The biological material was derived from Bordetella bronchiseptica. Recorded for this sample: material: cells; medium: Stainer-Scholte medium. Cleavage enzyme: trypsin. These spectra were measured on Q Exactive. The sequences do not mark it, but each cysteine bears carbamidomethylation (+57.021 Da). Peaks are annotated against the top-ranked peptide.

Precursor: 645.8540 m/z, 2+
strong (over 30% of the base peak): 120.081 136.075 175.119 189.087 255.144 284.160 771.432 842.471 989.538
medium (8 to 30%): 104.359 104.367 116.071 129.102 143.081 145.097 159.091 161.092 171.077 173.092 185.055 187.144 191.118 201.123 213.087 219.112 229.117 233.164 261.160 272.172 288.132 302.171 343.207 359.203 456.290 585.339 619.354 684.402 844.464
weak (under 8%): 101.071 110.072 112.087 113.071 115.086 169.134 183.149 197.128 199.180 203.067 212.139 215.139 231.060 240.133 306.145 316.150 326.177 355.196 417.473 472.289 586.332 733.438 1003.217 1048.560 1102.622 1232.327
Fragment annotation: y8+ at 842.47, b3-H2O+ at 284.16, y7+ at 771.43, immonium F at 120.08, y9+ at 989.54, y2-NH3+ at 255.14, y1+ at 175.12, b2+ at 189.09, y2+ at 272.17, b2-H2O+ at 171.08, y6+ at 684.40, y5+ at 585.34, int(LF-CO) at 233.16, b3+ at 302.17, a2+ at 161.09, y4+ at 456.29, y3+ at 343.21, int(LF) at 261.16, int(VE-CO) at 201.12, int(FA) at 219.11, int(TL-CO) at 187.14, int(FA-CO) at 191.12, int(VE) at 229.12, int(FAS-H2O) at 288.13, int(TL) at 215.14, y10+ at 1102.62, int(SVE) at 316.15, y3-NH3+ at 326.18, immonium R-NH3 at 112.09, int(TL-H2O) at 197.13, int(FAS) at 306.15
Call: STLFASVELAPR
Probability: 99%
Mods: none
Monoisotopic mass: 1289.6980 Da
Error: -3.5 ppm
Explained intensity: 73%
Backbone bonds with an ion: 10 of 11
Protein's organism: Bordetella bronchiseptica